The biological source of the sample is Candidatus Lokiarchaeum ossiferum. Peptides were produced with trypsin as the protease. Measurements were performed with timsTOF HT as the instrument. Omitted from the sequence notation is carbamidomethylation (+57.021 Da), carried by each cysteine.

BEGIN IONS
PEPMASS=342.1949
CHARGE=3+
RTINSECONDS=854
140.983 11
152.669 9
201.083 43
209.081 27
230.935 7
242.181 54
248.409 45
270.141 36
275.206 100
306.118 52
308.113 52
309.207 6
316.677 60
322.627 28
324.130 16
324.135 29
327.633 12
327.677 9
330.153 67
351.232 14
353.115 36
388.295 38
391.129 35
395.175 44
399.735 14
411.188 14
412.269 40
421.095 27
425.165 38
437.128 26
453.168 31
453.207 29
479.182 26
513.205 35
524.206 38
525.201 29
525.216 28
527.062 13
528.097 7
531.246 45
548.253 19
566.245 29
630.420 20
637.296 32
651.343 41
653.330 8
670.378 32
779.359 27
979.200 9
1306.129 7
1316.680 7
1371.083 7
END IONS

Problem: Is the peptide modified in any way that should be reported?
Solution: Modifications to report: none.

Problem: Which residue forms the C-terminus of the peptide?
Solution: That is lysine (K).

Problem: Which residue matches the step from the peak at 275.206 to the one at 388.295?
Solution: The spacing comes out at 113.089. That corresponds to leucine or isoleucine (L/I), residue mass 113.084.

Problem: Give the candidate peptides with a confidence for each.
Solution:
#1 AHDAELIKK (prob. 90%)

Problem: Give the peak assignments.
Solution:
mz,ion
275.206,y2
306.118,b3-18
324.130,b3
351.232,y6^2
388.295,y3
395.175,b4
399.735,y7-18^2
524.206,b5
630.420,y5
637.296,b6

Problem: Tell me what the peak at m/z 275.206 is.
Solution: m/z 275.206 is y2: the last 2 residues (KK), charge 1+.

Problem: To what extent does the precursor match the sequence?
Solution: Referenced to the computed m/z of 342.1977, the error is -8.2 ppm.

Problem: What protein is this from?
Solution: Isocitrate dehydrogenase (NADP(+)) (NEF87_000071, A0ABY6HMJ4), residues 497 to 505.